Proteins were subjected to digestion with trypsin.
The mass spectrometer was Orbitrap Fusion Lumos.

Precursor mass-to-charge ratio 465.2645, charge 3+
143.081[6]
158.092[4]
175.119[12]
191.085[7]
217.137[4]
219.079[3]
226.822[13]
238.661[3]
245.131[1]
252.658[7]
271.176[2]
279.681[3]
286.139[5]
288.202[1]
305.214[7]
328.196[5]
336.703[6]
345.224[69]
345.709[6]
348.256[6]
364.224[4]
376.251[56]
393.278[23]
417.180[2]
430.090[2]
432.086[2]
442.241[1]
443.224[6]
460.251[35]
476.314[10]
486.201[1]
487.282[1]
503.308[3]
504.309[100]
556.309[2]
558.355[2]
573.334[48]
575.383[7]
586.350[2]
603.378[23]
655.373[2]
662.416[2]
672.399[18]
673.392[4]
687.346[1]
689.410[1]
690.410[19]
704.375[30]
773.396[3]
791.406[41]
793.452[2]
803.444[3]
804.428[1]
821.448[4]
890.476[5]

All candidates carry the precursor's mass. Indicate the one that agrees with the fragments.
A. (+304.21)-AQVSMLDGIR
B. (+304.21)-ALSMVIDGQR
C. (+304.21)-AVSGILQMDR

The answer is A.

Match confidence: high
Matched peaks: {"158.092": "y1-NH3", "175.119": "y1", "191.085": "int. SM-CO", "217.137": "int. ML-CO", "219.079": "int. SM", "245.131": "int. ML", "271.176": "y2-NH3", "286.139": "int. LDG", "288.202": "y2", "305.214": "cleaved tag", "328.196": "y3-NH3", "345.224": "y3", "348.256": "a1", "376.251": "b1", "417.180": "int. MLDG", "442.241": "y4-H2O", "443.224": "y4-NH3", "460.251": "y4", "476.314": "a2", "487.282": "b2-NH3", "504.309": "b2", "556.309": "y5-NH3", "573.334": "y5", "575.383": "a3", "586.350": "b3-NH3", "603.378": "b3", "662.416": "a4", "672.399": "b4-H2O", "687.346": "y6-NH3", "690.410": "b4", "704.375": "y6", "773.396": "y7-H2O", "791.406": "y7", "793.452": "a5", "803.444": "b5-H2O", "804.428": "b5-NH3", "821.448": "b5", "890.476": "y8"}